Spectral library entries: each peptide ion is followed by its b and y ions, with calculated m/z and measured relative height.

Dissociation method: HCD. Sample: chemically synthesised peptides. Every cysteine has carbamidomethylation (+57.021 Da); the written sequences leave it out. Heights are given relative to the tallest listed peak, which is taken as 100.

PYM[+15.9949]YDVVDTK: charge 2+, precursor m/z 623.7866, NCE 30
248.160	100 <y2>
261.123	50 <b2>
839.415	45 <y7>
408.159	42 <b3>
986.450	42 <y8>
147.113	38 <y1>
363.187	29 <y3>
1149.513	25 <y9>
686.249	23 <b5>
676.351	20 <y6>
561.324	18 <y5>
462.256	17 <y4>
575.260	16 <y9 2+>
785.317	15 <b6>
999.413	14 <b8>
571.222	8 <b4>
884.386	6 <b7>
493.729	3 <y8 2+>
1100.460	2 <b9>

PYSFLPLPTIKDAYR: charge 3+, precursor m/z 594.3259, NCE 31
482.267	100 <y8 2+>
587.335	81 <y10 2+>
963.526	71 <y8>
760.927	43 <y13 2+>
261.123	40 <b2>
608.308	38 <b5>
1173.663	38 <y10>
652.341	29 <y5>
842.459	29 <y14 2+>
643.877	26 <y11 2+>
765.425	26 <y6>
524.246	24 <y4>
409.219	21 <y3>
348.155	17 <b3>
705.361	14 <b6>
538.809	12 <y9 2+>
717.411	10 <y12 2+>
818.445	10 <b7>
495.224	7 <b4>
866.473	7 <y7>
175.119	5 <y1>
383.216	5 <y6 2+>
1076.610	5 <y9>
326.674	2 <y5 2+>
433.740	2 <y7 2+>

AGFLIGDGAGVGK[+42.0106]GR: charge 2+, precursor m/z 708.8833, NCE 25
915.464	100 <y10>
389.218	42 <b4>
1028.548	35 <y11>
276.134	24 <b3>
743.416	21 <y8>
615.357	19 <y6>
459.267	18 <y4>
502.302	18 <b5>
858.443	15 <y9>
571.320	9 <y12 2+>
514.778	8 <y11 2+>
232.140	6 <y2>
686.394	6 <y7>
802.409	5 <b9>
558.336	4 <y5>
559.324	4 <b6>
644.854	4 <y13 2+>
674.351	4 <b7>
958.499	4 <b11>
859.431	3 <b10>
1141.632	3 <y12>
402.246	2 <y3>
731.372	2 <b8>
1185.626	2 <b13>

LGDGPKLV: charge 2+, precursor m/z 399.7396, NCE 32
685.388	100 <y7>
568.309	65 <b6>
513.340	41 <y5>
171.113	33 <b2>
118.086	22 <y1>
628.366	21 <y6>
456.318	19 <y4>
681.393	13 <b7>
231.170	7 <y2>
286.140	7 <b3>
359.265	6 <y3>
440.214	5 <b5>
343.161	4 <b4>

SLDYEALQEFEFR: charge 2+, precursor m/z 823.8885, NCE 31
1039.521	100 <y8>
316.150	80 <b3>
968.484	79 <y7>
855.400	63 <y6>
1168.563	53 <y9>
201.123	52 <b2>
727.341	42 <y5>
1446.654	37 <y11>
322.187	34 <y2>
598.298	34 <y4>
175.119	31 <y1>
1331.627	24 <y10>
451.230	21 <y3>
679.293	10 <b6>
608.256	8 <b5>
1049.479	5 <b9>

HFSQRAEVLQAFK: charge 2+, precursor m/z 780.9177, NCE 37
598.812	100 <b10 2+>
147.113	73 <y1>
285.135	67 <b2>
478.241	63 <b8 2+>
534.783	59 <b9 2+>
428.707	58 <b7 2+>
1068.558	58 <b9>
294.181	53 <y2>
1196.617	41 <b10>
365.218	40 <y3>
856.406	40 <b7>
955.474	34 <b8>
634.331	31 <b11 2+>
1267.654	31 <b11>
1276.701	25 <y11>
493.277	10 <y4>

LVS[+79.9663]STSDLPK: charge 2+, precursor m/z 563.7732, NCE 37
244.166	100 <y2>
357.250	23 <y3>
147.113	16 <y1>
213.160	14 <b2>
747.388	12 <y7>
559.309	9 <y5>
660.356	8 <y6>
914.387	7 <y8>
472.277	4 <y4>
380.158	3 <b3>

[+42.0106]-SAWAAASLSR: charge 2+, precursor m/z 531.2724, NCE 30
675.378	100 <y7>
604.341	87 <y6>
533.304	39 <y5>
387.166	35 <b3>
458.203	25 <b4>
462.267	25 <y4>
529.241	11 <b5>
861.458	11 <y8>
175.119	8 <y1>
262.151	7 <y2>
375.235	6 <y3>
431.233	4 <y8 2+>
600.278	3 <b6>
932.495	2 <y9>

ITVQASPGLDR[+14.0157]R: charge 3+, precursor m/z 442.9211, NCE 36
364.214	100 <y6 2+>
443.249	97 <y8 2+>
507.278	95 <y9 2+>
556.812	95 <y10 2+>
607.336	91 <y11 2+>
345.236	75 <y2>
407.730	58 <y7 2+>
175.119	53 <y1>
215.139	48 <b2>
727.421	23 <y6>
867.493	15 <b9>
885.490	10 <y8>
315.688	8 <y5 2+>
754.409	7 <b8>
814.453	7 <y7>
460.263	5 <y3>
630.368	4 <y5>
230.635	2 <y3 2+>
697.388	2 <b7>
1013.549	2 <y9>

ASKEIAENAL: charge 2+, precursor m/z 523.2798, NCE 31
132.102	100 <y1>
729.378	90 <b7>
529.298	85 <b5>
843.421	85 <b8>
203.139	66 <y2>
416.214	60 <b4>
600.335	60 <b6>
422.214	47 <b8 2+>
914.458	38 <b9>
457.733	29 <b9 2+>
365.193	28 <b7 2+>
287.171	24 <b3>
159.076	21 <b2>
317.182	16 <y3>
887.483	12 <y8>
974.515	6 <y9>
517.262	5 <y5>

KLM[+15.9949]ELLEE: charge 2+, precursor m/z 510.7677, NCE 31
148.060	100 <y1>
631.348	73 <b5>
744.432	63 <b6>
518.264	26 <b4>
873.475	25 <b7>
277.103	13 <y2>
389.222	5 <b3>
242.186	3 <b2>
259.636	2 <b4 2+>

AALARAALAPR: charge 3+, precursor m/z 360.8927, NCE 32
469.798	100 <y9 2+>
505.317	51 <y10 2+>
413.256	45 <y8 2+>
598.367	20 <y6>
175.119	16 <y1>
143.081	15 <b2>
272.172	11 <y2>
527.330	11 <y5>
343.209	10 <y3>
456.293	10 <y4>
483.304	8 <b5>
554.341	8 <b6>
738.462	8 <b8>
809.499	5 <b9>
377.738	4 <y7 2+>
256.166	2 <b3>
625.378	2 <b7>

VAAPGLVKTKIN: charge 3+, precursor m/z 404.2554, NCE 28
485.308	100 <y9 2+>
520.827	34 <y10 2+>
556.345	23 <y11 2+>
171.113	14 <b2>
603.382	8 <y5>
702.451	7 <y6>
133.061	5 <y1>
436.782	5 <y8 2+>
872.556	5 <y8>
475.287	4 <y4>
246.145	3 <y2>
969.609	3 <y9>
339.203	2 <b4>
408.271	2 <y7 2+>
242.150	1 <b3>
374.240	1 <y3>
509.308	1 <b6>
815.535	1 <y7>

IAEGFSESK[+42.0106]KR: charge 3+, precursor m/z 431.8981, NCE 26
590.801	100 <y10 2+>
555.283	67 <y9 2+>
490.762	38 <y8 2+>
776.426	21 <y6>
185.128	17 <b2>
560.352	13 <y4>
388.717	12 <y6 2+>
980.516	11 <y8>
462.251	10 <y7 2+>
689.394	7 <y5>
175.119	4 <y1>
280.679	1 <y4 2+>
473.319	1 <y3>
923.495	1 <y7>